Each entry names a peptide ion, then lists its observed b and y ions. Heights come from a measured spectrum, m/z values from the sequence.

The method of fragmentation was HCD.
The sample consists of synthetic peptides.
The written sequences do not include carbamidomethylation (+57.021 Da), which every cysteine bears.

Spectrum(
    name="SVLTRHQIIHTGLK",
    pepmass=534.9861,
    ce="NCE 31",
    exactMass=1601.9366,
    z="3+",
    peaks=[(147.113,13,"y1"),(159.113,49,"y3++"),(187.108,13,"b2"),(317.218,3,"y3"),(411.733,14,"b7++"),(418.266,7,"y4"),(468.275,8,"b8++"),(555.325,10,"y5"),(652.383,20,"y11++"),(668.409,7,"y6"),(672.381,7,"b12++"),(694.399,6,"b6"),(708.925,100,"y12++"),(781.493,4,"y7")]
)

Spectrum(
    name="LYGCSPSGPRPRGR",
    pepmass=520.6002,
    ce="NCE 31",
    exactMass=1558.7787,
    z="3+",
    peaks=[(175.119,2,"y1"),(232.140,1,"y2"),(277.155,6,"b2"),(334.176,1,"b3"),(369.728,1,"y6++"),(441.754,1,"y8++"),(485.294,1,"y4"),(490.281,6,"y9++"),(533.797,8,"y10++"),(613.812,9,"y11++"),(642.323,100,"y12++"),(723.855,34,"y13++")]
)

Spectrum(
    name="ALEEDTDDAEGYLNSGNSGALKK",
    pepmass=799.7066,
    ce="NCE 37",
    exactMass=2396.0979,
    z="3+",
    peaks=[(147.113,16,"y1"),(185.128,100,"b2"),(275.208,29,"y2"),(314.171,16,"b3"),(388.292,18,"y3"),(431.243,3,"y9++"),(443.214,4,"b4"),(459.329,9,"y4"),(488.265,4,"y10++"),(516.350,23,"y5"),(544.807,5,"y11++"),(603.382,23,"y6"),(654.849,5,"y13++"),(717.425,10,"y7"),(719.370,5,"y14++"),(774.315,3,"b7"),(774.447,31,"y8"),(812.402,4,"y16++"),(861.479,42,"y9"),(975.522,63,"y10"),(1088.606,42,"y11"),(1251.669,13,"y12"),(1308.691,35,"y13"),(1437.733,13,"y14"),(1508.770,5,"y15"),(1623.797,4,"y16")]
)

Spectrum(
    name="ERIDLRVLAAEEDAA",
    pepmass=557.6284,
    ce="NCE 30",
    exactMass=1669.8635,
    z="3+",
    peaks=[(161.092,8,"y2"),(498.303,3,"b8++"),(514.262,8,"b4"),(533.822,6,"b9++"),(569.341,23,"b10++"),(633.862,36,"b11++"),(698.383,19,"b12++"),(755.897,100,"b13++"),(791.415,18,"b14++")]
)

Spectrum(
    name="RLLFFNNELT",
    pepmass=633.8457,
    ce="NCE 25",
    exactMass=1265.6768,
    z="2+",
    peaks=[(120.066,11,"y1"),(233.150,21,"y2"),(270.192,4,"b2"),(339.210,1,"b5++"),(362.192,1,"y3"),(383.277,24,"b3"),(396.232,2,"b6++"),(453.253,18,"b7++"),(476.235,1,"y4"),(517.775,86,"b8++"),(530.345,33,"b4"),(574.317,4,"b9++"),(590.278,1,"y5"),(677.413,19,"b5"),(737.346,5,"y6"),(791.456,19,"b6"),(884.415,3,"y7"),(905.499,21,"b7"),(997.499,1,"y8"),(1034.542,100,"b8"),(1147.626,14,"b9")]
)

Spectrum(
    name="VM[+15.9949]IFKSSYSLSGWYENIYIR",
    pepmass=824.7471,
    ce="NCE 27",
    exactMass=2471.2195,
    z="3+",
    peaks=[(175.119,18,"y1"),(247.111,27,"b2"),(288.203,12,"y2"),(360.195,16,"b3"),(451.266,37,"y3"),(485.753,6,"y7++"),(507.264,10,"b4"),(530.263,6,"b9++"),(564.350,9,"y4"),(578.793,9,"y8++"),(586.805,4,"b10++"),(630.321,5,"b11++"),(635.359,2,"b5"),(650.820,4,"y10++"),(658.831,4,"b12++"),(678.393,35,"y5"),(722.391,3,"b6"),(751.871,9,"b13++"),(807.436,67,"y6"),(809.423,7,"b7"),(833.403,3,"b14++"),(970.499,100,"y7"),(972.486,16,"b8"),(1011.487,3,"b17++"),(1057.023,2,"y17++"),(1059.518,16,"b9"),(1093.019,14,"b18++"),(1113.565,4,"y18++"),(1156.579,22,"y8"),(1172.602,7,"b10"),(1213.600,33,"y9"),(1259.634,6,"b11"),(1300.632,27,"y10"),(1316.656,17,"b12"),(1500.748,2,"y12"),(1502.735,3,"b13")]
)

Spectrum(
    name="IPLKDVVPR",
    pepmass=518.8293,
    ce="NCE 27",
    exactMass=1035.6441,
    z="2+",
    peaks=[(175.119,1,"y1"),(211.144,9,"b2"),(272.172,3,"y2"),(324.228,3,"b3"),(357.219,4,"y6++"),(371.240,2,"y3"),(413.761,5,"y7++"),(452.323,3,"b4"),(462.287,100,"y8++"),(470.309,7,"y4"),(567.350,2,"b5"),(585.336,15,"y5"),(666.419,1,"b6"),(713.430,12,"y6"),(765.487,2,"b7"),(826.515,12,"y7"),(862.540,1,"b8"),(923.567,5,"y8")]
)